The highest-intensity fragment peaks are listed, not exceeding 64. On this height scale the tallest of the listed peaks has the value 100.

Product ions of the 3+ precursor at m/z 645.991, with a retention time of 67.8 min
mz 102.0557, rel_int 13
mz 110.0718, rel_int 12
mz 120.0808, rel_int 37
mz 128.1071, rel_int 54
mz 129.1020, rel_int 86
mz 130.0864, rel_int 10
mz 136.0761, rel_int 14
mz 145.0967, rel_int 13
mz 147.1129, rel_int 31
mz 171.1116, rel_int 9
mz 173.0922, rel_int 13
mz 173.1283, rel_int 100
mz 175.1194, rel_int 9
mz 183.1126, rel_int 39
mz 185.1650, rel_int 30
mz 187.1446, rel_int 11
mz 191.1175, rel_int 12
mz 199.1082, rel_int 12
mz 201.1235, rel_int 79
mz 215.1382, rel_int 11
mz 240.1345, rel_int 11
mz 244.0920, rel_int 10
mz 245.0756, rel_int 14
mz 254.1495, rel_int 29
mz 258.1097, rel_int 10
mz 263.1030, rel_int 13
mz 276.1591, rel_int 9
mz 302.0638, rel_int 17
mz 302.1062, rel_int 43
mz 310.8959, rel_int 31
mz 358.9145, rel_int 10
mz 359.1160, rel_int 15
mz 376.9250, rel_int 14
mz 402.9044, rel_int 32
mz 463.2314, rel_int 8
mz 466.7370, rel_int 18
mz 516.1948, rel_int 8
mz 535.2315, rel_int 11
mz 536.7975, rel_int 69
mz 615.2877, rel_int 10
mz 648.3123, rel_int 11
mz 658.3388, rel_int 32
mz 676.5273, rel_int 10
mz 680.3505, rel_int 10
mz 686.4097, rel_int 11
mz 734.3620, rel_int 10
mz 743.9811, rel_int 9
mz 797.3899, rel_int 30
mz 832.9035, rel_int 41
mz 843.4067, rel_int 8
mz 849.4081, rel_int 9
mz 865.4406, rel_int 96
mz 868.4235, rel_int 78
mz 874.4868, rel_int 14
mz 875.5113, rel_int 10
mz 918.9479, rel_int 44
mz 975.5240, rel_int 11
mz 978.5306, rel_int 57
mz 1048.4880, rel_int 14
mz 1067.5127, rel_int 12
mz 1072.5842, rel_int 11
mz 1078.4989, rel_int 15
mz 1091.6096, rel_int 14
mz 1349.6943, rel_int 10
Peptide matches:
1. VTAADEEEILGQEEFKK [confident, 99%]
Matched intensity: 55% | Bonds covered: 9 of 16 | Species: Arabidopsis thaliana
Interpreted peaks:
ion	m/z
y1 +K	147.1129
y7	865.4406
y8 +L	978.5306
y9 +I	1091.6096
y11 +EE	1349.6943
y13++ +DE	797.3899
y14++ +A	832.9035
y15++ +A	868.4235
y16++ +T	918.9479
b2 +VT	201.1235
y1-H2O	129.1020
y1-NH3	130.0864
b2-H2O	183.1126
b3-H2O	254.1495
a2	173.1283
internal TA-CO	145.0967
internal LG	171.1116
internal TA	173.0922
internal DE	245.0756
internal QE	258.1097
imm. E	102.0557
imm. F	120.0808

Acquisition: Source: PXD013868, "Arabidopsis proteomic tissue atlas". Sample species: Arabidopsis thaliana. Recorded for this sample: strain: Columbia-0; genotype: wild type. Peptides were produced with trypsin as the protease. Instrument: Q Exactive HF (fragmentation by HCD).